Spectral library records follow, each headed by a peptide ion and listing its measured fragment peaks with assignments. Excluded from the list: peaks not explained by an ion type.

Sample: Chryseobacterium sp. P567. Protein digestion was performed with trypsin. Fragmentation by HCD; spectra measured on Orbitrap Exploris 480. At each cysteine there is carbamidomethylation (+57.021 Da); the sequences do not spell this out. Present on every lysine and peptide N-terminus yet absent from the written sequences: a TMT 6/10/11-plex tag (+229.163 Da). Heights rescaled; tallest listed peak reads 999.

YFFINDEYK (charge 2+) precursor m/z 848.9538
BEGIN PEAKS
120.081: 53 imm(F)
136.076: 41 imm(Y)
230.077: 16 int. ND
230.170: 999 cleaved tag
267.149: 29 int. FF-CO
295.144: 26 int. FF
359.120: 21 int. NDE
365.238: 235 a1
376.276: 307 y1
393.233: 508 b1
512.307: 128 a2
539.339: 284 y2
540.301: 399 b2
650.371: 61 y3-H2O
659.375: 141 a3
668.381: 372 y3
687.370: 471 b3
772.459: 59 a4
783.407: 141 y4
800.453: 212 b4
839.947: 47 p-H2O++
840.439: 95 p-NH3++
880.422: 55 y5-NH3
886.497: 18 a5
897.450: 324 y5
914.496: 92 b5
1010.534: 207 y6
1029.523: 324 b6
1130.572: 37 a7
1157.602: 218 y7
1158.570: 179 b7
1293.630: 31 a8
1304.671: 246 y8
1321.629: 70 b8
END PEAKS
Estimated probability: 0.99

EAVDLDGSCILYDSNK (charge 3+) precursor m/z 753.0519
BEGIN PEAKS
133.043: 511 imm(C(cam))
136.076: 325 imm(Y)
145.061: 40 int. GS
173.056: 51 int. DG
229.118: 124 int. DL
230.170: 429 cleaved tag
246.127: 123 int. CI-CO
251.103: 35 int. YD-CO
274.122: 75 int. CI
279.097: 68 int. YD
286.140: 39 int. AVD
344.145: 117 int. DLD
359.213: 72 b1
376.276: 297 y1
430.250: 143 b2
490.319: 294 y2
529.318: 399 b3
560.323: 45 y3-NH3
577.351: 877 y3
644.345: 938 b4
674.367: 86 y4-H2O
675.353: 79 y4-NH3
692.378: 909 y4
757.429: 399 b5
837.427: 85 y5-H2O
838.418: 79 y5-NH3
854.437: 38 b6-H2O
855.440: 999 y5
872.455: 483 b6
929.477: 238 b7
951.507: 37 y6-NH3
968.524: 491 y6
988.515: 50 a8
998.498: 374 b8-H2O
1016.509: 288 b8
1081.608: 81 y7
1148.545: 126 a9
1158.530: 111 b9-H2O
1176.540: 394 b9
1289.625: 124 b10
1402.707: 38 b11
END PEAKS
Estimated probability: 0.99

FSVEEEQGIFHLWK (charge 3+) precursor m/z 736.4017
BEGIN PEAKS
110.071: 832 imm(H)
120.081: 561 imm(F)
159.091: 93 imm(W)
223.155: 101 int. HL-CO
230.170: 440 cleaved tag
251.150: 109 int. HL
257.140: 83 int. FH-CO
285.135: 157 int. FH
376.276: 928 y1
377.239: 69 b1
398.219: 89 int. IFH
406.753: 214 y4++
562.355: 999 y2
675.439: 649 y3
692.381: 230 b4
766.883: 63 b11++
767.385: 103 b11++ 13C
812.497: 254 y4
821.423: 236 b5
950.465: 245 b6
959.566: 175 y5
1078.525: 134 b7
1135.546: 573 b8
1248.632: 232 b9
1395.701: 166 b10
END PEAKS
Estimated probability: 0.99